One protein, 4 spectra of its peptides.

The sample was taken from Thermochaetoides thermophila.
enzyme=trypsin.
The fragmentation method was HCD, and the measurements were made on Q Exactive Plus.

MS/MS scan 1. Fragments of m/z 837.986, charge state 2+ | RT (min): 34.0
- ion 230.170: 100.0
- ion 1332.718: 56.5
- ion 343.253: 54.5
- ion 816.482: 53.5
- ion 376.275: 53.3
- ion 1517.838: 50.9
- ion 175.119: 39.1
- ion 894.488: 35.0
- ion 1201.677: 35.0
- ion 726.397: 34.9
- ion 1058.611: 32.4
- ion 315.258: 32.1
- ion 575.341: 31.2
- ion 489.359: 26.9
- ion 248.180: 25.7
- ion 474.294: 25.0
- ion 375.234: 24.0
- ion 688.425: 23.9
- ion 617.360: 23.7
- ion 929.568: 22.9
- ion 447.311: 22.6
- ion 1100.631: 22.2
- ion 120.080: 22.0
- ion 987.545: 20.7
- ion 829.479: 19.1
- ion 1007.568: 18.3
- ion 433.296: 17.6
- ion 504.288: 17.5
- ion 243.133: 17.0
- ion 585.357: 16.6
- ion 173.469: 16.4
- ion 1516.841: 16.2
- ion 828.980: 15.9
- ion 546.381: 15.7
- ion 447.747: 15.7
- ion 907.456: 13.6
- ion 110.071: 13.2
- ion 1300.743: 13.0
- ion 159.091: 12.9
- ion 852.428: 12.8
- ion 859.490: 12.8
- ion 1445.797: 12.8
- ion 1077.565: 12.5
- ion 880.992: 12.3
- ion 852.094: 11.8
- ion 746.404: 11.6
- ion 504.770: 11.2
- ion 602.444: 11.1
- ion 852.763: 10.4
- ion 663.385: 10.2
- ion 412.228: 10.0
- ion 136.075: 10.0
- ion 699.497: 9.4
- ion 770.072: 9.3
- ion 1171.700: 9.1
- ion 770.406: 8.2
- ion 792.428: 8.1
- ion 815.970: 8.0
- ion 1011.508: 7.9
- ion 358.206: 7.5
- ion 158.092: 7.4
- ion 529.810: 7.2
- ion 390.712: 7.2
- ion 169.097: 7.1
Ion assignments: 158.092: y1-NH3+, 175.119: y1+, 230.170: intact tag, 243.133: internal IE, 315.258: a1+, 343.253: b1+, 358.206: y3-NH3+, 375.234: y3+, 474.294: b2+, 575.341: b3+, 617.360: y5+, 688.425: b4+, 746.404: y6+, 816.482: b5+, 828.980: precursor-H2O++, 829.479: precursor-NH3++, 859.490: y7+, 929.568: b6+, 987.545: y8+, 1058.611: b7+, 1100.631: y9+, 1171.700: b8+, 1201.677: y10+, 1300.743: b9+, 1332.718: y11+
Proposed peptides: {"[TMT6plex]-IMTIQIELESLR": "99%"}

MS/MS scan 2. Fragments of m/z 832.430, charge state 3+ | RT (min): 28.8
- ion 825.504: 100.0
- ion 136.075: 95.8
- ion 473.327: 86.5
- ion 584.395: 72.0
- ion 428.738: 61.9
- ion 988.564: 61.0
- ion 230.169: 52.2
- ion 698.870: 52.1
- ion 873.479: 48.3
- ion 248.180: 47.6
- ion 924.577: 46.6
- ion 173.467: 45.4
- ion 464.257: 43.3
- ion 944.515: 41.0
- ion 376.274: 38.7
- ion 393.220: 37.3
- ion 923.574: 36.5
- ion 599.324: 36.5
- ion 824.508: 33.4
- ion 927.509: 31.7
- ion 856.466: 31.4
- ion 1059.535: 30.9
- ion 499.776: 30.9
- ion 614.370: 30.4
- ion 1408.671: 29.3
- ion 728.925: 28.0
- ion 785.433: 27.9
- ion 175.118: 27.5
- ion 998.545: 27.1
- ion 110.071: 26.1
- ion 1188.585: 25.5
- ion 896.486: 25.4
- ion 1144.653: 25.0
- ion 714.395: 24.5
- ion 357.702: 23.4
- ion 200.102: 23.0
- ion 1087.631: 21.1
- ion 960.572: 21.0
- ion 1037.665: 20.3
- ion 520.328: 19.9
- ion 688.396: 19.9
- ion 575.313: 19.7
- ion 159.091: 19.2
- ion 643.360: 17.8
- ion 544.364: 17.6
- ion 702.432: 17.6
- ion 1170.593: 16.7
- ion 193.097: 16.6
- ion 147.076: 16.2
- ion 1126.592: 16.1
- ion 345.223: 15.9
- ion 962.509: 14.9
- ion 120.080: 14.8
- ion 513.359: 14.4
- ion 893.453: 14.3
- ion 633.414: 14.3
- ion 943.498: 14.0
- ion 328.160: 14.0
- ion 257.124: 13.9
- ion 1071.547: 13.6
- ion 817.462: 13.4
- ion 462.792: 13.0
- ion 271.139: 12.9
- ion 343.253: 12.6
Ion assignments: 136.075: immonium Y, 175.118: y1+, 230.169: intact tag, 257.124: internal AGQ, 343.253: b1+, 345.223: y3+, 513.359: b3+, 575.313: y5+, 584.395: b4+, 688.396: y6+, 825.504: b7+, 873.479: y8+, 944.515: y9+, 960.572: a8+, 988.564: b8+, 1059.535: y10+, 1087.631: b9+, 1144.653: b10+, 1188.585: y11+, 1408.671: y13+
Proposed peptides: {"[TMT6plex]-LIGAPSGYVGYEDAGQLTEAVR": "90%"}

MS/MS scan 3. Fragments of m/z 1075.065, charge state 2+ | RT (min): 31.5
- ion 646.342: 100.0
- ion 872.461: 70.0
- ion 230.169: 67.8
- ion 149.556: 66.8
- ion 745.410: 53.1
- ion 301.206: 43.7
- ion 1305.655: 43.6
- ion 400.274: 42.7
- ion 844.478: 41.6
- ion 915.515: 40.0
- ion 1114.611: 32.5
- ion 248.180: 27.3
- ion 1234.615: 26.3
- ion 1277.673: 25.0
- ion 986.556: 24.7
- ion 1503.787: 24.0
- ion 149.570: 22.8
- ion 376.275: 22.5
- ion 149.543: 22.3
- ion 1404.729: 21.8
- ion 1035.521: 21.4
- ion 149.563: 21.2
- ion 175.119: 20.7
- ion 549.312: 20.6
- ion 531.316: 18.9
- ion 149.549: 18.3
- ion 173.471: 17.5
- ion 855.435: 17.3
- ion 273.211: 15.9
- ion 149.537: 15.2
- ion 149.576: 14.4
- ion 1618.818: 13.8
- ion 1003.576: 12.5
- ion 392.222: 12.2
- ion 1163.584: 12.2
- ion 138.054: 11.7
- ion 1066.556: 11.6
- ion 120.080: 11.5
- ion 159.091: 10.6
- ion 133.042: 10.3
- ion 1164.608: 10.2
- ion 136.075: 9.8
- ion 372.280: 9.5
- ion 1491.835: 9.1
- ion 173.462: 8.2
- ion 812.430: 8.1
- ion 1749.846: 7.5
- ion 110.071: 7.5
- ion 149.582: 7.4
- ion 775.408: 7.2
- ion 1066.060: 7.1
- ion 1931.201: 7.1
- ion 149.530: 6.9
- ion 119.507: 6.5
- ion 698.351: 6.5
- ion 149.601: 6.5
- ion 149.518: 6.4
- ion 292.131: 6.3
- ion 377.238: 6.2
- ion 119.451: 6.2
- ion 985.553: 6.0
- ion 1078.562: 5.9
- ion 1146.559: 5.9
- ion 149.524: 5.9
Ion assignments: 120.080: immonium F, 136.075: immonium Y, 175.119: y1+, 230.169: intact tag, 273.211: a1+, 292.131: internal QY, 301.206: b1+, 372.280: a2+, 400.274: b2+, 531.316: b3+, 549.312: y4+, 646.342: b4+, 698.351: internal PPEFLN, 745.410: b5+, 775.408: y6+, 844.478: b6+, 855.435: y7-NH3+, 872.461: y7+, 915.515: b7+, 986.556: b8+, 1035.521: y8+, 1066.060: precursor-H2O++, 1066.556: precursor-NH3++, 1114.611: b9+, 1146.559: y9-NH3+, 1163.584: y9+, 1234.615: y10+, 1277.673: b10+, 1305.655: y11+, 1404.729: y12+, 1503.787: y13+, 1618.818: y14+, 1749.846: y15+
Proposed peptides: {"[TMT6plex]-AVMDVVAAQYPPEFLNR": "99%"}

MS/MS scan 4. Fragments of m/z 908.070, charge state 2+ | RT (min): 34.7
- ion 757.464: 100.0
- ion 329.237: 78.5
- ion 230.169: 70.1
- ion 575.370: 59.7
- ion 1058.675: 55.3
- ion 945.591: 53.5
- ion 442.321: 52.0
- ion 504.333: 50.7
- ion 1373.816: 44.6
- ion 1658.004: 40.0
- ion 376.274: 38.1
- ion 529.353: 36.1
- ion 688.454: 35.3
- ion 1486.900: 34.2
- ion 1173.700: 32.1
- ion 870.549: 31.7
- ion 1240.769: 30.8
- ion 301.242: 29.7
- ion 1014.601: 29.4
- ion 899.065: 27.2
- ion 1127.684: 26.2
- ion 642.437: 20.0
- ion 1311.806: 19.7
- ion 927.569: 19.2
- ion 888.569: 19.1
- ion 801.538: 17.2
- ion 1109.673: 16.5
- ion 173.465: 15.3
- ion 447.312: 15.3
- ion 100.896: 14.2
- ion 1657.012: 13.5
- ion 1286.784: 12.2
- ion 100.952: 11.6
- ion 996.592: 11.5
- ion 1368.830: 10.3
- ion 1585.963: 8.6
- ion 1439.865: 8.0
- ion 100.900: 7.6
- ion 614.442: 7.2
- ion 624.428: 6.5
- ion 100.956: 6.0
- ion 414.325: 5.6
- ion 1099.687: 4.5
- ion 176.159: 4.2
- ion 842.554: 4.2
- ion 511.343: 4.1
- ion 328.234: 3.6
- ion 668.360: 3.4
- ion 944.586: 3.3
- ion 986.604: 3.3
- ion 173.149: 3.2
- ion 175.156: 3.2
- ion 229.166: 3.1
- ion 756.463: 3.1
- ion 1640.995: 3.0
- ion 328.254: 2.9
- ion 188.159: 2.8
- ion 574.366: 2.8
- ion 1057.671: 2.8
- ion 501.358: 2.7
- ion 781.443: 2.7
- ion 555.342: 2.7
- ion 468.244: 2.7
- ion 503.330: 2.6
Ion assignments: 230.169: intact tag, 301.242: a1+, 329.237: b1+, 376.274: y1+, 414.325: a2+, 442.321: b2+, 447.312: y2+, 501.358: a3+, 504.333: y3+, 511.343: b3-H2O+, 529.353: b3+, 575.370: y4+, 614.442: a4+, 624.428: b4-H2O+, 642.437: b4+, 688.454: y5+, 757.464: b5+, 801.538: y6+, 842.554: a6+, 870.549: b6+, 888.569: y7+, 899.065: precursor-H2O++, 927.569: b7+, 945.591: y8+, 986.604: a8+, 996.592: b8-H2O+, 1014.601: b8+, 1058.675: y9+, 1099.687: a9+, 1109.673: b9-H2O+, 1127.684: b9+, 1173.700: y10+, 1240.769: b10+, 1286.784: y11+, 1311.806: b11+, 1368.830: b12+, 1373.816: y12+, 1439.865: b13+, 1486.900: y13+
Proposed peptides: {"[TMT6plex]-VISLDLGSLIAGAK[TMT6plex]": "99%"}

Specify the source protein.
Putative heat shock protein (CTHT_0058070, G0SCQ6, Chaetomium thermophilum).

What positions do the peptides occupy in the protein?
VISLDLGSLIAGAK (159-172), IMTIQIELESLR (340-351), LIGAPSGYVGYEDAGQLTEAVR (566-587), AVMDVVAAQYPPEFLNR (669-685).

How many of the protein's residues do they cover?
In residues: 65 of 802, or 8%.